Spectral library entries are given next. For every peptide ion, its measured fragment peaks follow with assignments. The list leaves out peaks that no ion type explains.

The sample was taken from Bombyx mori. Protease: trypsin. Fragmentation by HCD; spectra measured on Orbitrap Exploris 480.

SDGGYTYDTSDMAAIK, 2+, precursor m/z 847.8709
203.068,314 <b2>
230.080,151 <internal DGG>
237.125,257 <internal YT-CO>
260.089,217 <b3>
260.199,221 <y2>
265.119,208 <internal YT>
278.116,151 <internal GGY>
299.101,267 <b4-H2O>
317.111,487 <b4>
331.236,304 <y3>
402.274,285 <y4>
452.180,508 <a5>
462.166,130 <b5-H2O>
480.174,131 <b5>
533.316,329 <y5>
563.214,196 <b6-H2O>
735.377,276 <y7>
836.425,440 <y8>
951.452,878 <y9>
1114.516,863 <y10>
1215.565,999 <y11>
Estimated confidence: confident, 99%

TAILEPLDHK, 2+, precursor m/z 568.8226
129.103,568 <y1-H2O>
130.087,81 <y1-NH3>
145.098,730 <a2>
147.114,163 <y1>
173.093,876 <b2>
199.182,264 <internal IL-CO>
227.177,192 <internal IL>
243.136,104 <internal LE>
266.163,190 <y2-H2O>
284.174,549 <y2>
286.178,416 <b3>
326.173,130 <internal PLD>
399.199,159 <y3>
463.232,130 <internal PLDH>
591.329,178 <y5-H2O>
609.340,999 <y5>
720.373,322 <y6-H2O>
738.383,270 <y6>
851.469,551 <y7>
964.551,189 <y8>
Estimated confidence: confident, 99%

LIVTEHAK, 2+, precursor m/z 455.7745
102.056,67 <imm(E)>
110.072,232 <imm(H)>
129.103,378 <y1-H2O>
130.087,176 <y1-NH3>
147.114,236 <y1>
199.182,999 <a2>
209.105,108 <internal HA>
218.152,63 <y2>
227.177,262 <b2>
267.110,59 <internal EH>
355.211,209 <y3>
368.158,88 <internal TEH>
467.231,118 <y4-NH3>
484.252,73 <y4>
585.303,291 <y5>
666.359,63 <y6-H2O>
684.372,696 <y6>
797.458,113 <y7>
Estimated confidence: confident, 99%

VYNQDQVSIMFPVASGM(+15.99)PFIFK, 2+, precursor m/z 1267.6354
235.146,233 <a2>
243.110,401 <internal NQ>
244.093,196 <internal QD>
245.129,194 <b2-H2O>
263.141,258 <b2>
294.183,266 <y2>
343.163,159 <internal DQV>
358.138,291 <internal NQD>
358.215,146 <internal PFI>
372.154,177 <internal QDQ>
377.184,194 <b3>
406.176,162 <internal YNQ>
486.198,290 <internal NQDQ>
505.242,159 <b4>
521.201,198 <internal YNQD>
559.261,188 <internal PVASGM(+15.99)>
620.272,288 <b5>
651.391,999 <y5>
731.305,262 <b6-NH3>
748.331,360 <b6>
791.450,155 <y7-CH4SO>
830.376,177 <b7-NH3>
847.401,251 <b7>
855.449,177 <y7>
878.486,230 <y8-CH4SO>
942.483,237 <y8>
949.522,242 <y9-CH4SO>
1013.516,242 <y9>
1145.645,906 <y11-CH4SO>
1209.643,884 <y11>
1292.713,402 <y12-CH4SO>
1356.714,384 <y12>
1423.757,427 <y13-CH4SO>
1487.754,375 <y13>
1623.875,452 <y15-CH4SO>
1687.880,309 <y15>
Estimated confidence: confident, 99%